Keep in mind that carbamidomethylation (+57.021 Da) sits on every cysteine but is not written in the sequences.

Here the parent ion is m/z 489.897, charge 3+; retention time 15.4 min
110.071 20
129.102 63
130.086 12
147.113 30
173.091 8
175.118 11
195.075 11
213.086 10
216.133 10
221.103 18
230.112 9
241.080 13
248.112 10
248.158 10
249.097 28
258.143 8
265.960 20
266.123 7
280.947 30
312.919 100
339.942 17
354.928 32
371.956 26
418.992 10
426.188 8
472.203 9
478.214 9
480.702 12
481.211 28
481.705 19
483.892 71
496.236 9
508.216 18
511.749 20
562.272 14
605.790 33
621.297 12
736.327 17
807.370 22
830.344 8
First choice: QESTSKADLNCSK (confidence 99%)
Chemical formula: C57H98N18O25S; Share of listed intensity explained: 43%; Species: Homo sapiens; Neutral mass: 1466.669 Da
Annotation:
- y_1, 147.113
- y_4, 508.216
- y_5, 621.297
- y_6, 736.327
- y_7, 807.370
- y_9²⁺, 511.749
- y_10²⁺, 562.272
- y_11²⁺, 605.790
- y_1-H2O, 129.102
- y_1-NH3, 130.086
- y_2-H2O, 216.133
- b_2-NH3, 241.080
- b_8-NH3, 830.344
- a_2, 230.112
- parent-H2O³⁺, 483.892

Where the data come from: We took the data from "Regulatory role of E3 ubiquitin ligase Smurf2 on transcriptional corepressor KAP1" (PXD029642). The sample derives from Homo sapiens. Cleaved with trypsin. Acquisition details: instrument Q Exactive, fragmentation HCD.